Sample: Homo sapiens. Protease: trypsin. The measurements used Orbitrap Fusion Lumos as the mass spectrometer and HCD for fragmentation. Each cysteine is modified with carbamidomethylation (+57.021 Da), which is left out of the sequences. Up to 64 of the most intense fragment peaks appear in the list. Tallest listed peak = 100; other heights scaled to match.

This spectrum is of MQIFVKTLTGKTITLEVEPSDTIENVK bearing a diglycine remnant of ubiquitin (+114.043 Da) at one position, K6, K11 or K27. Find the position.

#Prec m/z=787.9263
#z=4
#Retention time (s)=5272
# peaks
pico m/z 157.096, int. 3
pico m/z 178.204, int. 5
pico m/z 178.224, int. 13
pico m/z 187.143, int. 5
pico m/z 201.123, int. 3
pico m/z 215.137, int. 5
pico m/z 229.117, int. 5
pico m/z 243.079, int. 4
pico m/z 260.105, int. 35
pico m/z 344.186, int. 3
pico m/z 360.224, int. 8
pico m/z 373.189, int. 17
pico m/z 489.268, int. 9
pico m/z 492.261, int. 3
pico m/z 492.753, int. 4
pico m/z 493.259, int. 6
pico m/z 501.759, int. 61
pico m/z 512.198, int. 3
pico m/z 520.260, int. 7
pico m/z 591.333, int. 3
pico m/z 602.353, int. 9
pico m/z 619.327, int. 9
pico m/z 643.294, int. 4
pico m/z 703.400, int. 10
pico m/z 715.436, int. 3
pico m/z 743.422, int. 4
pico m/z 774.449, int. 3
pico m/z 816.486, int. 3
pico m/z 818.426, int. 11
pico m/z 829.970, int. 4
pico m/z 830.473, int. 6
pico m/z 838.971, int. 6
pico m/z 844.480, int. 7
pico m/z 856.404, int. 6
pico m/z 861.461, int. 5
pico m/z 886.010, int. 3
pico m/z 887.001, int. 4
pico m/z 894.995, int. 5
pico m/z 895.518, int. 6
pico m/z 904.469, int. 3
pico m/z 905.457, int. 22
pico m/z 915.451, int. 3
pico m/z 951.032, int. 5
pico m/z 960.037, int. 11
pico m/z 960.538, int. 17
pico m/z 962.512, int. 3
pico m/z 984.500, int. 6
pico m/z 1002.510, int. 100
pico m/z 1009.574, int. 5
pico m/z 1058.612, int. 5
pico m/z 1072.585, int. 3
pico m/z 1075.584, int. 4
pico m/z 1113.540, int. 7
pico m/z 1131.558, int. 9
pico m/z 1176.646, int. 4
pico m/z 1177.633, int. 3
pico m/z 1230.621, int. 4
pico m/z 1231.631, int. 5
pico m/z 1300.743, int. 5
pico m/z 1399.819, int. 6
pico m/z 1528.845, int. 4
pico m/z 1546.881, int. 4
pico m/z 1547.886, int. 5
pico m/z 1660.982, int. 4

The site of modification is K6; the peptide is MQIFVK[+114.0429]TLTGKTITLEVEPSDTIENVK. Take b6+ at 861.461, b8+ at 1075.584 and b9+ at 1176.646: this evidence fits K6 and not K11. Putting the modification on K6 matches y9++ at 501.759, y8+ at 905.457 and y9+ at 1002.510; putting it on K27 does not.

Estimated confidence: confident
Identified fragments:
m/z 187.143: int TL-CO
m/z 201.123: int EV-CO
m/z 215.137: int TL
m/z 229.117: int EV
m/z 243.079: b2-NH3+
m/z 260.105: b2+
m/z 360.224: y3+
m/z 373.189: b3+
m/z 489.268: y4+
m/z 492.261: a4+
m/z 492.753: y9-H2O++
m/z 501.759: y9++
m/z 520.260: b4+
m/z 591.333: a5+
m/z 602.353: y5+
m/z 619.327: b5+
m/z 643.294: int PSDTIE
m/z 703.400: y6+
m/z 818.426: y7+
m/z 829.970: b14-H2O++
m/z 830.473: b14-NH3++
m/z 838.971: b14++
m/z 861.461: b6+
m/z 887.001: b15-NH3++
m/z 895.518: b15++
m/z 905.457: y8+
m/z 951.032: b16-H2O++
m/z 960.037: b16++
m/z 960.538: b16++ iso1
m/z 962.512: b7+
m/z 984.500: y9-H2O+
m/z 1002.510: y9+
m/z 1009.574: b17++
m/z 1075.584: b8+
m/z 1113.540: y10-H2O+
m/z 1131.558: y10+
m/z 1176.646: b9+
m/z 1230.621: y11+
m/z 1231.631: y11+ iso1